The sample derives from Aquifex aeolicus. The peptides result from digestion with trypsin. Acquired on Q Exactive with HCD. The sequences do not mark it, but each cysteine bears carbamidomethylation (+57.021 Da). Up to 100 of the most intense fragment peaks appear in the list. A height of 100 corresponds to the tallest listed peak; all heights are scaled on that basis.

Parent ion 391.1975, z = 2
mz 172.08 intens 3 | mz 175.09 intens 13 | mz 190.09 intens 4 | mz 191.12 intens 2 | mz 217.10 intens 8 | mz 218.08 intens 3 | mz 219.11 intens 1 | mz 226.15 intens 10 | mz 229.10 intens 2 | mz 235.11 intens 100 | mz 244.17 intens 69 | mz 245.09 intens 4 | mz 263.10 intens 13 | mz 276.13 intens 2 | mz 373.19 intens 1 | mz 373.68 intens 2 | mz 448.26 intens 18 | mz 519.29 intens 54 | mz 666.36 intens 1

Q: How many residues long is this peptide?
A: Residue count: 7.

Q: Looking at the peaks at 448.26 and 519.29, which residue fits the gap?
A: Delta = 71.03; match: alanine (A) (residue mass 71.04).

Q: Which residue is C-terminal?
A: K, lysine.

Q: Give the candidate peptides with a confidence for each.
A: DFAGFPK, 98%

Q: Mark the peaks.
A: int(FA-28) (191.12); int(FA) (219.11); y2-18 (226.15); a2 (235.11); y2 (244.17); b2-18 (245.09); b2 (263.10); int(FAG) (276.13); int(AGFP) (373.19); y4 (448.26); y5 (519.29); y6 (666.36)

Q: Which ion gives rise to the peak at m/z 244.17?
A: For m/z 244.17, the assignment is y2: the last 2 residues (PK), charge 1+.

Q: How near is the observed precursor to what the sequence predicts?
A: The calculated m/z is 391.1976, so the error is -0.2 ppm.

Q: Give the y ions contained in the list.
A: y2, y4, y5 and y6.